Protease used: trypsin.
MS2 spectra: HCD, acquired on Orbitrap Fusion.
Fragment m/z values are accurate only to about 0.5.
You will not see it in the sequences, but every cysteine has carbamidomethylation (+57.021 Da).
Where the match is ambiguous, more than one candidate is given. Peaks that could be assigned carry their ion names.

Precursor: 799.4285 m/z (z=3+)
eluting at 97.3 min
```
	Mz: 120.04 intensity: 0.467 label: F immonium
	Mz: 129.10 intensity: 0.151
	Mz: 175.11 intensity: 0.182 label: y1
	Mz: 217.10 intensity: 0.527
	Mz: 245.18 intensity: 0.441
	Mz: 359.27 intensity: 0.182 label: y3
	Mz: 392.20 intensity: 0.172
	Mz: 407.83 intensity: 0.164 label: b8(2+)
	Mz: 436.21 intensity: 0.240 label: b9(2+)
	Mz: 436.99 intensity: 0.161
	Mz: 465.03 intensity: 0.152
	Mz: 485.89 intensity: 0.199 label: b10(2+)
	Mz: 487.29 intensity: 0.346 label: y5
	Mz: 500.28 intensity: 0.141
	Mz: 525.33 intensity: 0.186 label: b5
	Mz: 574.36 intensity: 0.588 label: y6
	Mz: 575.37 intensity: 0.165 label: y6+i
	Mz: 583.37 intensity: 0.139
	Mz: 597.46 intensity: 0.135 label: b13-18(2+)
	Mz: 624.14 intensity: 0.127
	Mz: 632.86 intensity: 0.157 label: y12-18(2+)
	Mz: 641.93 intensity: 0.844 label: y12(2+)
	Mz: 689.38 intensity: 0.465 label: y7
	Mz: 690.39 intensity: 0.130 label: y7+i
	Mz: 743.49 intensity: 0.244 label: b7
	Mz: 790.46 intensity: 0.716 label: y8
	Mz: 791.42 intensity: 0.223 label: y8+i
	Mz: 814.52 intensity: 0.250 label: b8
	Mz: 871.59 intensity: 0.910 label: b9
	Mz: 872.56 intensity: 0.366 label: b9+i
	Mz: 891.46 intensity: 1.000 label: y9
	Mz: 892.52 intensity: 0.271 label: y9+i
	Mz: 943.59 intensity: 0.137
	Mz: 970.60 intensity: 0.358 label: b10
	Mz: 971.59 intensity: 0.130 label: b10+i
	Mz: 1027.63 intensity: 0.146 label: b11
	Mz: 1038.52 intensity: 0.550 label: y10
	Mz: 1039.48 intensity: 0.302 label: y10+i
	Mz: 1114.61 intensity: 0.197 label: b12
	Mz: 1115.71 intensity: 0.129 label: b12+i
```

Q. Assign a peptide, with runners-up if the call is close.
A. GRVVIFAAGVGSPFFTTDSGAALR
Probability correct: 99%

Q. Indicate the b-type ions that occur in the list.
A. b5, b7, b8, b9, b10, b11 and b12.

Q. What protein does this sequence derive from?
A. Uridylate kinase (pyrH, A0ABU5LW38, Sphingomonas sanguinis), residues 126 to 149.

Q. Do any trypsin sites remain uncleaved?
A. missed=1; after R2.